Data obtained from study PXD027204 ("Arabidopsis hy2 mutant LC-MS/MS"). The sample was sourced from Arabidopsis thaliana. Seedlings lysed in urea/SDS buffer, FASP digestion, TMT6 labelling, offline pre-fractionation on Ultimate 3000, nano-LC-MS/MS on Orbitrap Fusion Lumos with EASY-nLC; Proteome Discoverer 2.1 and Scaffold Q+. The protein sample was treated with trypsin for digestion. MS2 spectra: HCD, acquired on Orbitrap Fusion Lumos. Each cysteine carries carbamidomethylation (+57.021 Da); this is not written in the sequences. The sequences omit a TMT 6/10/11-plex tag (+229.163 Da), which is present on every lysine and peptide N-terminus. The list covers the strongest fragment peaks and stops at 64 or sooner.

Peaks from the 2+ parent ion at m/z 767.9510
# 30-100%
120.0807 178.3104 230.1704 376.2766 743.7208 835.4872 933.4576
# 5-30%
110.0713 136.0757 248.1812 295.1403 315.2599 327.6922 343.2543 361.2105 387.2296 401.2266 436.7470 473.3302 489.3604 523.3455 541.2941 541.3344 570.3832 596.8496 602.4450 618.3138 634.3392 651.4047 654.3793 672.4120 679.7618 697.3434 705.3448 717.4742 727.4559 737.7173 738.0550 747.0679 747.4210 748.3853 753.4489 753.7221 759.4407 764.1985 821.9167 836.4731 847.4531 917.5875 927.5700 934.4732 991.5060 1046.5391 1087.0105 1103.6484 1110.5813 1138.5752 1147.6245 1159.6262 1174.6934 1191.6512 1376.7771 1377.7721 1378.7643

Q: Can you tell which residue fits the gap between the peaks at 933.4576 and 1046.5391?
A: Difference 113.0815, in line with leucine or isoleucine (L/I) (residue mass 113.0841).

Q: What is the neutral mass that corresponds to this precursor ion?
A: Computed: 1533.887 Da. Method: (m/z − 1.00728) × 2.

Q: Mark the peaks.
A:
ion	m/z
intact tag	230.17
b1+	361.21
y1+	376.28
y2+	489.36
y3+	602.45
b4+	618.31
b5+	705.34
y4+	717.47
prec-NH3++	759.44
y6+	917.59
b7+	933.46
b8+	1046.54
y8+	1103.65
b9+	1159.63
y9+	1174.69

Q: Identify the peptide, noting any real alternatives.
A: MAADSLDLLK, probability 99%

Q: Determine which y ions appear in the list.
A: y1, y2, y3, y4, y6, y8 and y9.

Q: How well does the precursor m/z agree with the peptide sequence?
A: The calculated m/z equals 767.9494; accordingly, the error equals +2.1 ppm.

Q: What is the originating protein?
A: ATP phosphoribosyltransferase 2, chloroplastic (HISN1B, Q8GSJ1), residues 90 to 99 (not unique: other genes encoding it, 3).

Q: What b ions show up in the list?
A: b1, b4, b5, b7, b8 and b9.